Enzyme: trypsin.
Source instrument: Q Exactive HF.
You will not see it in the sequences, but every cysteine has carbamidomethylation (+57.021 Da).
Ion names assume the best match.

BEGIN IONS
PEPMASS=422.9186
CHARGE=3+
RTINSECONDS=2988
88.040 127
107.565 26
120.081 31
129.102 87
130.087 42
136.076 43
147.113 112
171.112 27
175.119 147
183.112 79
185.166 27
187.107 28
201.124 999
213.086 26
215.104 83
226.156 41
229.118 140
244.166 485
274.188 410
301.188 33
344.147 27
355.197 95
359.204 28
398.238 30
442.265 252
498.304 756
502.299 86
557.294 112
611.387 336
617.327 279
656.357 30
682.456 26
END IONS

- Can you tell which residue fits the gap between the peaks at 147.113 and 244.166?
  The gap amounts to 97.053; the matching residue is proline (P) at residue mass 97.053.

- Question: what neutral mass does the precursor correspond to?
  That works out to 1265.734 Da: (m/z − 1.00728) × 3.

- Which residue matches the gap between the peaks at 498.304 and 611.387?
  The distance between the peaks is 113.083, which fits the residue mass of leucine or isoleucine (L/I), 113.084.

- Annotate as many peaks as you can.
  m/z 147.113: y1 +K
m/z 244.166: y2 +P
m/z 442.265: y4 +PT
m/z 557.294: y5 +D
m/z 656.357: y6 +V
m/z 498.304: b4
m/z 611.387: b5 +I
m/z 129.102: y1-H2O
m/z 130.087: y1-NH3
m/z 226.156: y2-H2O
m/z 187.107: internal VD-CO
m/z 201.124: internal ID-CO
m/z 213.086: internal DP
m/z 215.104: internal VD
m/z 229.118: internal ID
m/z 88.040: Imm-D

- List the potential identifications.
  RLIDIVDPTPK (almost certain, 99%)

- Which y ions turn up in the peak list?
  y1, y2, y4, y5 and y6.